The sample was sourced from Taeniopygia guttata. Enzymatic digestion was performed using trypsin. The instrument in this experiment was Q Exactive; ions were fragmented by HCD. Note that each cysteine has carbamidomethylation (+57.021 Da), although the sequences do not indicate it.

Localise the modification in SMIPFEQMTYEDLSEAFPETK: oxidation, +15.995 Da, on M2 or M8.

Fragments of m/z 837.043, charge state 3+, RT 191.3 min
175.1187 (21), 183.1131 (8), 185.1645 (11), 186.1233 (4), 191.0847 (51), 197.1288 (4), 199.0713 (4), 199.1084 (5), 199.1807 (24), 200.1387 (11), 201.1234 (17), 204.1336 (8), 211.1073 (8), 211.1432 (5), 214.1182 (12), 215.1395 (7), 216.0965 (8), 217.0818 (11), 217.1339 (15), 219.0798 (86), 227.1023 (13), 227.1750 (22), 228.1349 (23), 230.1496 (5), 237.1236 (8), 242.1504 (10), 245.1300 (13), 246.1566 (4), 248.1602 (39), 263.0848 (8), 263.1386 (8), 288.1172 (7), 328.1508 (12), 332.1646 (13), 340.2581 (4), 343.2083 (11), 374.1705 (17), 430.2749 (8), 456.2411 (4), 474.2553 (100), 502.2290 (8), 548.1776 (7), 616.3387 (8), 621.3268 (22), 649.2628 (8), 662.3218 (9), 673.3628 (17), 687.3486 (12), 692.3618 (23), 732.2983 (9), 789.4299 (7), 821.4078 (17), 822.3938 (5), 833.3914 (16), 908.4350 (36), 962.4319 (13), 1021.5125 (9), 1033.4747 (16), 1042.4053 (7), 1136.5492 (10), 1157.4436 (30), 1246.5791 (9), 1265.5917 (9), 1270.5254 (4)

The modification is located at M8, i.e. SMIPFEQM[+15.9949]TYEDLSEAFPETK. The fragment evidence, b2 at 219.0798, b3 at 332.1646 and b7 at 833.3914, agrees with M8 but not with M2.

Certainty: secure
Marked peaks: y2 248.1602 | y4 474.2553 | y5 621.3268 | y6 692.3618 | y7 821.4078 | y8 908.4350 | y9 1021.5125 | y10 1136.5492 | y11 1265.5917 | b2 219.0798 | b3 332.1646 | b7 833.3914 | y2-18 230.1496 | y4-18 456.2411 | a2 191.0847 | internal LS-18 183.1131 | internal SE-18 199.0713 | internal PE-28 199.1084 | internal LS 201.1234 | internal IP 211.1432 | internal SE 217.0818 | internal PE 227.1023 | internal MI 245.1300 | internal SEA 288.1172 | internal PET 328.1508 | internal PFE 374.1705 | internal PFEQ 502.2290 | internal PFEQM[+15.9949] 649.2628